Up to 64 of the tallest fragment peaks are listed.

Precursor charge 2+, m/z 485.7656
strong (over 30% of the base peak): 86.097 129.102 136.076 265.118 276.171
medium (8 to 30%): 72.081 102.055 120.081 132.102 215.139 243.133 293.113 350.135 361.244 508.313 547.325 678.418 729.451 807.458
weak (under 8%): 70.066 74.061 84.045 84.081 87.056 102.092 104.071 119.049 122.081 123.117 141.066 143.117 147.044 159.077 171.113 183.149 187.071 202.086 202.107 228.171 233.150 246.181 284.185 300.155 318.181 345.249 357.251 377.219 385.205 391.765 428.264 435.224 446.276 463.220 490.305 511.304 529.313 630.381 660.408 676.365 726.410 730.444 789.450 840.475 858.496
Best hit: YEGIFKTL
Est. probability: 99%
Modified residues: none
Molecular formula: C47H71N9O13
Calculated mass: 969.5171 Da
Mass error: -0.5 ppm
Bond coverage: 7 of 7
Protein: Ataxin-2-like protein (ATXN2L, Q8WWM7)
Residues: 145-152
Organism: Homo sapiens
Measured neutral mass: 969.517 Da
Residues the ladder does not order: none
Fragment ions: 132.102 -> y(1); 233.150 -> y(2); 361.244 -> y(3); 508.313 -> y(4); 678.418 -> y(6); 807.458 -> y(7); 293.113 -> b(2); 350.135 -> b(3); 463.220 -> b(4); 215.139 -> y(2)-H2O; 490.305 -> y(4)-H2O; 660.408 -> y(6)-H2O; 789.450 -> y(7)-H2O; 265.118 -> a(2); 435.224 -> a(4); 143.117 -> int(GI-CO); 159.077 -> int(EG-CO); 171.113 -> int(GI); 187.071 -> int(EG); 276.171 -> int(FK); 300.155 -> int(EGI); 318.181 -> int(GIF); 377.219 -> int(FKT); 446.276 -> int(GIFK); 74.061 -> Imm-T; 84.045 -> Imm-E-H2O; 84.081 -> Imm-K-NH3; 86.097 -> Imm-L/I; 102.055 -> Imm-E; 120.081 -> Imm-F; 136.076 -> Imm-Y

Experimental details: Species: Homo sapiens. Experimental condition: strain: HMy2.C1R transfected with HLA-B*40:02; material: B lymphoblastoid cells; extract: HLA class I-bound peptides (W6/32 immunoaffinity, acid elution). Undigested sample; no protease applied. Which instrument and fragmentation? Q Exactive and HCD.